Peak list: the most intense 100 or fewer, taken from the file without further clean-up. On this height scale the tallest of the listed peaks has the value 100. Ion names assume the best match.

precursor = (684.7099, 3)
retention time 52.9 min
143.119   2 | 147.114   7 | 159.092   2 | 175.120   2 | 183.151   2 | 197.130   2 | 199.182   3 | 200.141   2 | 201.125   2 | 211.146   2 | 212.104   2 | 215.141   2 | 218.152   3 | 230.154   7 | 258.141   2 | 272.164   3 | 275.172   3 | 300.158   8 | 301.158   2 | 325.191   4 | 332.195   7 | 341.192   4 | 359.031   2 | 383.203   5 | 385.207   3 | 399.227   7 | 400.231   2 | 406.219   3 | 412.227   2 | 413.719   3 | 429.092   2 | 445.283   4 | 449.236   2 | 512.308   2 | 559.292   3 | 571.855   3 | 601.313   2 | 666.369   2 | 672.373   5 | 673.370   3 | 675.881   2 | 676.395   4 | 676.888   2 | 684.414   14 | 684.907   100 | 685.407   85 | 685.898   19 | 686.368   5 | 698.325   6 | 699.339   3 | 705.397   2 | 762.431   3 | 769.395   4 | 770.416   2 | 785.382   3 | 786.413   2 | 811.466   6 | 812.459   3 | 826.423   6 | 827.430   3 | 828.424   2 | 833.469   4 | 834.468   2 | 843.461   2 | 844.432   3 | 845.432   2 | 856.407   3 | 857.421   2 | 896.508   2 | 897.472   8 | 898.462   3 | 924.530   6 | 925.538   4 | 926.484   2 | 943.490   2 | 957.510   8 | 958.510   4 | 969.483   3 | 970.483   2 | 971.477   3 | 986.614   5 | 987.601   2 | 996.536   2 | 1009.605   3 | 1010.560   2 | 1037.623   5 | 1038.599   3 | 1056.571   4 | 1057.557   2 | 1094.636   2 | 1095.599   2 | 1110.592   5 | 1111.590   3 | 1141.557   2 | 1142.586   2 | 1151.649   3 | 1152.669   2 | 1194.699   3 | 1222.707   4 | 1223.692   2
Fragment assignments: 147.11 -> y(1) | 183.15 -> a(2) | 211.15 -> b(2) | 325.19 -> b(3) | 341.19 -> y(2) | 385.21 -> y(6)^2+ | 412.23 -> y(3) | 413.72 -> y(7)^2+ | 449.24 -> y(8)^2+ | 559.29 -> PNIYA internal | 672.37 -> b(6) | 762.43 -> y(7)-CH4SO | 769.40 -> y(6) | 826.42 -> y(7) | 827.43 -> y(7) isotope | 833.47 -> y(8)-CH4SO | 834.47 -> y(8)-CH4SO isotope | 897.47 -> y(8) | 957.51 -> b(9) | 958.51 -> b(9) isotope | 996.54 -> y(9) | 1056.57 -> b(10) | 1095.60 -> y(10)
Match: IPNIYAIGDVVAGPM[Oxidation]LAH[Carbamidomethyl]K
Estimated confidence: likely, 65%
Runners-up: IPNIYAIGDVVAGP[Oxidation]MLAH[Carbamidomethyl]K - long shot, 25%
From protein: Dihydrolipoyl dehydrogenase, mitochondrial (DLD, P09622) | Organism: Homo sapiens

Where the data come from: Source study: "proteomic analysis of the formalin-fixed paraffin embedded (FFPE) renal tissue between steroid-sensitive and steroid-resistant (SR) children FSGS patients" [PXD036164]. The sample is from Homo sapiens. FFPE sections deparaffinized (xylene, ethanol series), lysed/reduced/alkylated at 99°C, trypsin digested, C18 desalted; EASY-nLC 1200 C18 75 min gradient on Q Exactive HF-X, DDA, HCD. The sample: material: kidney biopsy, formalin-fixed paraffin-embedded; clinical group: focal segmental glomerulosclerosis (children). Proteolysis: trypsin. The data were collected using HCD fragmentation.